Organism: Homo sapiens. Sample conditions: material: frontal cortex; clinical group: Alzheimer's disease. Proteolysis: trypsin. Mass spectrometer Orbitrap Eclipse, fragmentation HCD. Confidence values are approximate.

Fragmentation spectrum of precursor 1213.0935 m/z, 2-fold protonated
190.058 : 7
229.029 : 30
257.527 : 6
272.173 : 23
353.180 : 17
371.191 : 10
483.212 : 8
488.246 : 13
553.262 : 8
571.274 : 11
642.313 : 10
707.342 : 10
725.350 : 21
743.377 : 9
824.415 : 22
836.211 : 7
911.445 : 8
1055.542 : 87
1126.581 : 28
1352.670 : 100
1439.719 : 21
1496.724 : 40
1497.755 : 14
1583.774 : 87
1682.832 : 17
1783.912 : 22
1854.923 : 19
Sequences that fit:
1. ELQAEATVSGSPEAPGTNVVSEPR [almost certain, 99%]
Mods: none
Elemental formula: C101H165N29O40
Calculated monoisotopic mass: 2424.1769 Da
Precursor mass error: -1.8 ppm
Precursor neutral mass: 2424.172 Da
Order taken from the database: E1-Q3, A4-E5, P12-E13, P15-V20, S21-E22, P23-R24
Peak labels:
272.173,y2
353.180,b3-H2O
371.191,b3
488.246,y4
553.262,b5-H2O
571.274,b5
642.313,b6
725.350,b7-H2O
824.415,b8-H2O
911.445,b9-H2O
1055.542,y10
1126.581,y11
1352.670,y13
1439.719,y14
1496.724,y15
1583.774,y16
1682.832,y17
1783.912,y18
1854.923,y19